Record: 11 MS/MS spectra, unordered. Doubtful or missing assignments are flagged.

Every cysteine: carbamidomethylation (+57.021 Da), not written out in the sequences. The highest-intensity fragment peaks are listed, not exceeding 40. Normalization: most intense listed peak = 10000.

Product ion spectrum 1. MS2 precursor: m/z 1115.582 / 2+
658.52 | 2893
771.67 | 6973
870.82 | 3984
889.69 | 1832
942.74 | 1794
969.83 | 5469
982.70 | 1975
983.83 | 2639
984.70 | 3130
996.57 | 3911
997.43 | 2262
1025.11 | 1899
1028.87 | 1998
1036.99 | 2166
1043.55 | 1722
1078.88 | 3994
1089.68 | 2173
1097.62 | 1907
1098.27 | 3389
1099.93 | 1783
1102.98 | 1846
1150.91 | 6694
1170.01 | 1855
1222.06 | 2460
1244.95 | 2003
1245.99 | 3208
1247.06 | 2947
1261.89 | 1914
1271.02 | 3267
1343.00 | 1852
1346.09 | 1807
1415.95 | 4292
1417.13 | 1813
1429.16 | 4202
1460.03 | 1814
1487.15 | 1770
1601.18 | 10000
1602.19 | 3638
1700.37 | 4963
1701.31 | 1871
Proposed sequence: SQDAEVGDGTTTVVVLAGELLR, 0.90
Elemental formula: C94H160N26O36
Calculated mass: 2229.1489 Da
Source protein: T-complex protein 1 subunit eta (SELMODRAFT_168086, D8R5K9)
Residues: 87-108
Precursor neutral mass: 2229.149 Da
Residues whose order the peaks leave open: S1-E5, G7-D8, G9-T10, T12-V13, A17-R22
Ion assignments: 658.52 -> y6, 771.67 -> y7, 870.82 -> y8, 969.83 -> y9, 1170.01 -> y11, 1271.02 -> y12, 1429.16 -> y14, 1601.18 -> y16, 1700.37 -> y17, 1261.89 -> b13, 1460.03 -> b15, 942.74 -> b10-H2O, 1043.55 -> b11-H2O, 1343.00 -> b14-H2O, 1602.19 -> y16+i, 1701.31 -> y17+i

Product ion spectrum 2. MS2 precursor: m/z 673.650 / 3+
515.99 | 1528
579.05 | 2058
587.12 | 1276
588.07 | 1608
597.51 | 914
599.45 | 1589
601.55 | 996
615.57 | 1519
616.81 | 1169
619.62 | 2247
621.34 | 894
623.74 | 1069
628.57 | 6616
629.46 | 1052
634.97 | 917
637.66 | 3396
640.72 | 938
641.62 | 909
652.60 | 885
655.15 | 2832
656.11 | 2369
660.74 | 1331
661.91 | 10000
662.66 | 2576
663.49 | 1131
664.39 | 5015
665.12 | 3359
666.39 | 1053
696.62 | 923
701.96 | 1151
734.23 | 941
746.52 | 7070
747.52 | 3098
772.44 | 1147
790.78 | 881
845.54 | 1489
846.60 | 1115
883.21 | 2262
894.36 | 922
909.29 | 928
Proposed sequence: VHYTGTLEDGTVFDSSYK, 0.60
Precursor neutral mass: 2017.928 Da
Ion assignments: 599.45 -> y5, 746.52 -> y6, 845.54 -> y7, 772.44 -> b7, 588.07 -> b11(2+), 637.66 -> b12(2+), 628.57 -> b12-H2O(2+), 747.52 -> y6+i

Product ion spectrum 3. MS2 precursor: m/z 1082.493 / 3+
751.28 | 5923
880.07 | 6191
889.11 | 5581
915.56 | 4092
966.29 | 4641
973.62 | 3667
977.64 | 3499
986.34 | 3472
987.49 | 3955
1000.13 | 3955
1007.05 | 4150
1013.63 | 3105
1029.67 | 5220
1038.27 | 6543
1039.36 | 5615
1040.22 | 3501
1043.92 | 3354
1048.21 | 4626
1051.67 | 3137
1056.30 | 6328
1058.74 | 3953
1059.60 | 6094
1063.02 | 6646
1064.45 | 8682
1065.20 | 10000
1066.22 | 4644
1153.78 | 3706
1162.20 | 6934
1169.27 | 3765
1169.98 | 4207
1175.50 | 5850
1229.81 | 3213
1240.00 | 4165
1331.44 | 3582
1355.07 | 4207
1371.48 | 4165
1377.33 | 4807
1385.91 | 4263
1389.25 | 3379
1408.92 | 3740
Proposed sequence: NDM(ox)VEYFGEQLQGFAFTVNGWVQSYGSR, 0.90
Elemental formula: C146H205N37O46S
Calculated mass: 3244.4560 Da
Precursor neutral mass: 3244.457 Da
Residues whose order the peaks leave open: N1-V4, E5-Y6, F7-V18, N19-R28
Ion assignments: 1153.78 -> y10, 1240.00 -> y22(2+), 1385.91 -> y24(2+)

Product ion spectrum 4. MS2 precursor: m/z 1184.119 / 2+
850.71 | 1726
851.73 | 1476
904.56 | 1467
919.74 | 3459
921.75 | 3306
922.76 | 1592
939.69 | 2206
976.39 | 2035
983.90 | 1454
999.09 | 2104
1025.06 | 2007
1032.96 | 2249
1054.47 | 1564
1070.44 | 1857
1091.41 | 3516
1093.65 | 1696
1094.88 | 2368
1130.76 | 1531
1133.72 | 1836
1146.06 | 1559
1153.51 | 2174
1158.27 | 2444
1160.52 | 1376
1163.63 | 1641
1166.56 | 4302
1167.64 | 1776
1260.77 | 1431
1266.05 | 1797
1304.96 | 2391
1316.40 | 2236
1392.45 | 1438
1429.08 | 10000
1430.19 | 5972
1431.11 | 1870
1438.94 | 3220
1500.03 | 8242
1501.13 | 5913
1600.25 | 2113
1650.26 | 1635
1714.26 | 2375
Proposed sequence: EGPGSVQNVAPWIITVGASTLDR, 0.90
Elemental formula: C104H167N29O34
Calculated mass: 2366.2230 Da
Source protein: Uncharacterized protein AIR3L9A-1 (AIR3L9A-1, D8S3M5)
Residues: 292-314
Precursor neutral mass: 2366.223 Da
Residues whose order the peaks leave open: E1-G2, P3-V9, P11-I14, T15-R23
Ion assignments: 919.74 -> y9, 1429.08 -> y13, 1500.03 -> y14, 1091.41 -> y21(2+), 939.69 -> b10, 850.71 -> b9-H2O, 1430.19 -> y13+i, 1501.13 -> y14+i

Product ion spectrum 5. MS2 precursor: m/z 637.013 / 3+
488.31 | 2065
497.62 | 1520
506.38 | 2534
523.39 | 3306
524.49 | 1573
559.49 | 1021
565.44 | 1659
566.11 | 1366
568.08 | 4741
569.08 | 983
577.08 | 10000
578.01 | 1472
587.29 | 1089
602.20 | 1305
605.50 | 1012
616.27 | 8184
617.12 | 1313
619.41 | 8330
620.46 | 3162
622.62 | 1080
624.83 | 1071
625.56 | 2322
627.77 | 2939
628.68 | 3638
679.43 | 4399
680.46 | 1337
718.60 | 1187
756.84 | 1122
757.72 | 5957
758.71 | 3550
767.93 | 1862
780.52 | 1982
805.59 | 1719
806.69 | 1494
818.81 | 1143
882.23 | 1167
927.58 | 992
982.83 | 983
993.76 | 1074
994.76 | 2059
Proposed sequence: KVVIFAVPGAFTPTCSSK, 0.90
Elemental formula: C88H141N21O24S
Calculated mass: 1908.0179 Da
Source protein: Glutaredoxin-dependent peroxiredoxin (SELMODRAFT_28066, D8R098)
Residues: 34-51
Precursor neutral mass: 1908.017 Da
Residues whose order the peaks leave open: K1-V7, P8-A10, P13-K18
Ion assignments: 679.43 -> y6, 780.52 -> y7, 927.58 -> y8, 577.08 -> y11(2+), 757.72 -> b7, 982.83 -> b10, 616.27 -> b12(2+), 565.44 -> b11(2+) or y5-NH3, 882.23 -> b17(2+) or y17-H2O(2+), 680.46 -> y6+i, 758.71 -> b7+i

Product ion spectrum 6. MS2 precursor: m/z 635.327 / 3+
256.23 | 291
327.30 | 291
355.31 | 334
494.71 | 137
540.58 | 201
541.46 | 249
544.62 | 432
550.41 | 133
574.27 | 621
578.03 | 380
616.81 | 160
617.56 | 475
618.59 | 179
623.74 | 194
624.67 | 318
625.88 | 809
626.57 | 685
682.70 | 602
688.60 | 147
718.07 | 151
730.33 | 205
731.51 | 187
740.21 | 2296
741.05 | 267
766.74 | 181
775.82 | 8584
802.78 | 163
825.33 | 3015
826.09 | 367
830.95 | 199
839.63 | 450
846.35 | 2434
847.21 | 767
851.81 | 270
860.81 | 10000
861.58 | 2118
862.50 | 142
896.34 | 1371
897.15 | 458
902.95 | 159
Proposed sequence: LAAVADLYVNDAFGTAHR, 0.98
Elemental formula: C85H130N24O26
Calculated mass: 1902.9588 Da
Source protein: Phosphoglycerate kinase (SELMODRAFT_231942, D8RMZ2)
Residues: 143-160
Precursor neutral mass: 1902.959 Da
Residues whose order the peaks leave open: D6-L7, Y8-R18
Ion assignments: 625.88 -> y11(2+), 740.21 -> y13(2+), 775.82 -> y14(2+), 825.33 -> y15(2+), 860.81 -> y16(2+), 574.27 -> y16(3+), 896.34 -> y17(2+), 256.23 -> b3, 355.31 -> b4, 327.30 -> a4

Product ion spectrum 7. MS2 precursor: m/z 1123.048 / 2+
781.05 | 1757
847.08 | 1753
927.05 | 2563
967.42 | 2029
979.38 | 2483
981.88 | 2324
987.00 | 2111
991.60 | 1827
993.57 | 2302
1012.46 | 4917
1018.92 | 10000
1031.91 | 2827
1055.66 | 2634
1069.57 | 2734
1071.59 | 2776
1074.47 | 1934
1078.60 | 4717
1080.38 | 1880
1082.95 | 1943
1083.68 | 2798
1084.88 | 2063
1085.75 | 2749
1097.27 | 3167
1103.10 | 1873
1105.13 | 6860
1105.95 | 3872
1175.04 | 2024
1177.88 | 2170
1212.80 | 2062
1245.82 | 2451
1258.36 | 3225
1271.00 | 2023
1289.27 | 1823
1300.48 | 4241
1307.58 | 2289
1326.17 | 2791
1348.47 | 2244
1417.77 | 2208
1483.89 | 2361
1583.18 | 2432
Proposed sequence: TIEWLDANQLAEVEELEDK, 0.60
Precursor neutral mass: 2244.081 Da
Ion assignments: 1071.59 -> b9, 1483.89 -> b13

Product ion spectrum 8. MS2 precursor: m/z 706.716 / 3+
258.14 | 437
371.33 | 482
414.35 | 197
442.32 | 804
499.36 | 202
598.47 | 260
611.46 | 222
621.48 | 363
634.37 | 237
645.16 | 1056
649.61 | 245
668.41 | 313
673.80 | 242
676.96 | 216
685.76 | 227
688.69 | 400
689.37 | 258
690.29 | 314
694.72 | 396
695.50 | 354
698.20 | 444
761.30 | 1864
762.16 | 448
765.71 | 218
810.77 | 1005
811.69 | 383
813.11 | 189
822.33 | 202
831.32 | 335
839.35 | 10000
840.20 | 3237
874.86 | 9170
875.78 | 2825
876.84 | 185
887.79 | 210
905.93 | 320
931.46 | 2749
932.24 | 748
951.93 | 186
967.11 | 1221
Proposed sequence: DAALAGVDAIIVQGVEAGGHVR, 0.90
Elemental formula: C91H152N28O30
Calculated mass: 2117.1229 Da
Precursor neutral mass: 2117.126 Da
Residues whose order the peaks leave open: D1-A2, D8-I10, I11-R22
Ion assignments: 611.46 -> y12(2+), 761.30 -> y15(2+), 810.77 -> y16(2+), 839.35 -> y17(2+), 874.86 -> y18(2+), 931.46 -> y19(2+), 645.16 -> y20(3+), 258.14 -> b3, 371.33 -> b4, 442.32 -> b5, 499.36 -> b6, 598.47 -> b7

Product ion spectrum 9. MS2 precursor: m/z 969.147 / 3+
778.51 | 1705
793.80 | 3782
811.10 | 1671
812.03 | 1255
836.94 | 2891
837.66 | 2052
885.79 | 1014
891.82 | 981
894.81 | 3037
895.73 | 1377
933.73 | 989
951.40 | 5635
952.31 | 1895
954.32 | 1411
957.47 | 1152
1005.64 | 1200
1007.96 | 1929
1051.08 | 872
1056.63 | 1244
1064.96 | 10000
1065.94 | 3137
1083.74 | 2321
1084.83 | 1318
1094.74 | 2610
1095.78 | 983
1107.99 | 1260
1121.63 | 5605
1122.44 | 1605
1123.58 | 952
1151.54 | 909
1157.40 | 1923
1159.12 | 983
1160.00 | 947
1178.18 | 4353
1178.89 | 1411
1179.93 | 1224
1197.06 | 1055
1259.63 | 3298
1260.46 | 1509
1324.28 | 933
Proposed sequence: DGSEYLINLIDSPGHVDFSSEVTAALR, 0.90
Elemental formula: C127H197N33O45
Calculated mass: 2904.4141 Da
Source protein: Tr-type G domain-containing protein (SELMODRAFT_418246, D8S547)
Residues: 94-120
Precursor neutral mass: 2904.419 Da
Residues whose order the peaks leave open: D1-E4, Y5-I7, P13-R27
Ion assignments: 793.80 -> y15(2+), 836.94 -> y16(2+), 894.81 -> y17(2+), 951.40 -> y18(2+), 1007.96 -> y19(2+), 1259.63 -> y23(2+), 778.51 -> b7, 1005.64 -> b9, 1064.96 -> y20(2+) or b20-H2O(2+)

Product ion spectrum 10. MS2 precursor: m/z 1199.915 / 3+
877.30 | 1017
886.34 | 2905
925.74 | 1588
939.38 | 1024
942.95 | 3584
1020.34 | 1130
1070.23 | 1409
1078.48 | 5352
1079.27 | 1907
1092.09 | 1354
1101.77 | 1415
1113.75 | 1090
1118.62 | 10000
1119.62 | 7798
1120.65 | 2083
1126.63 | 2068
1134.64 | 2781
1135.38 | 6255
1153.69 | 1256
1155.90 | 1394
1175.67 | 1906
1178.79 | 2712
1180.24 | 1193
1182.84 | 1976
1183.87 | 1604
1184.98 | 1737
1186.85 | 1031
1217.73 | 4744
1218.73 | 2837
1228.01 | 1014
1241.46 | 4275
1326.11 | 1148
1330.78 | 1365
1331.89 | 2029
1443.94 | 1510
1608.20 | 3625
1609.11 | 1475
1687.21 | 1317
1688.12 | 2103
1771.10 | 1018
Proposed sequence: VSAIQAANGIDDPELIYIGDVIIVPEEEENENE, 0.90
Elemental formula: C156H245N37O60
Calculated mass: 3596.7257 Da
Source protein: LysM domain-containing protein (SELMODRAFT_428885, D8T4B3)
Residues: 104-136
Precursor neutral mass: 3596.723 Da
Residues whose order the peaks leave open: V1-I10, P13-I16, G19-V21, P25-E33
Ion assignments: 1118.62 -> y9, 1217.73 -> y10, 1330.78 -> y11, 1443.94 -> y12, 925.74 -> b10, 1155.90 -> b12, 1608.20 -> b16, 1771.10 -> b17, 886.34 -> b17(2+), 942.95 -> b18(2+), 1078.48 -> b21(2+), 877.30 -> b17-H2O(2+), 1119.62 -> y9+i, 1218.73 -> y10+i, 1609.11 -> b16+i

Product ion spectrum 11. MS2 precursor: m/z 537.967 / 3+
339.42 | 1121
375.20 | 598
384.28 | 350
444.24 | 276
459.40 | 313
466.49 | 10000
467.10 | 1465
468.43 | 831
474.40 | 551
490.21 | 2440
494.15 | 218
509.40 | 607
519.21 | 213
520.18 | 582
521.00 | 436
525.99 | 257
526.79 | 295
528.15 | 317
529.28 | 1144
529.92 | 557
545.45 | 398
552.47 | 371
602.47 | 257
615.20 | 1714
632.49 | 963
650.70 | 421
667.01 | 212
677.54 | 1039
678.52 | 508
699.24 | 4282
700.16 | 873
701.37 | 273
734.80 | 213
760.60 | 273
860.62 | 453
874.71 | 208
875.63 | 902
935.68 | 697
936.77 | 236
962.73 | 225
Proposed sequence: GSAPAPSKPAAPAPAPPK, 0.90
Elemental formula: C73H118N20O21
Calculated mass: 1610.8780 Da
Source protein: Uncharacterized protein (SELMODRAFT_446789, D8SUD0)
Residues: 5-22
Precursor neutral mass: 1610.879 Da
Residues whose order the peaks leave open: G1-S2, P6-A11, P12-A13, P14-K18
Ion assignments: 509.40 -> y5, 677.54 -> y7, 339.42 -> y7(2+), 615.20 -> y13(2+), 650.70 -> y14(2+), 699.24 -> y15(2+), 466.49 -> y15(3+), 734.80 -> y16(2+), 490.21 -> y16(3+), 384.28 -> b5, 935.68 -> b11, 468.43 -> b11(2+), 552.47 -> b13(2+), 936.77 -> b11+i

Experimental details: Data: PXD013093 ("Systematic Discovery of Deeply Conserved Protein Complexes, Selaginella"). The material is from Selaginella moellendorffii. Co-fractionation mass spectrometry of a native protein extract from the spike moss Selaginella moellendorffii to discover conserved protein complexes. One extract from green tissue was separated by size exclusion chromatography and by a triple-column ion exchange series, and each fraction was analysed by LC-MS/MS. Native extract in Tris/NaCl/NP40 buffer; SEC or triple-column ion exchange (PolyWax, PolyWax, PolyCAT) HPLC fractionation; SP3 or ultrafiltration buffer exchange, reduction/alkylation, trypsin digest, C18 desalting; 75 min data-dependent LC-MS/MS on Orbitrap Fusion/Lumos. Protease: trypsin. The experiment used Orbitrap Fusion Lumos as its mass spectrometer. Fragment m/z values are accurate only to about 0.5.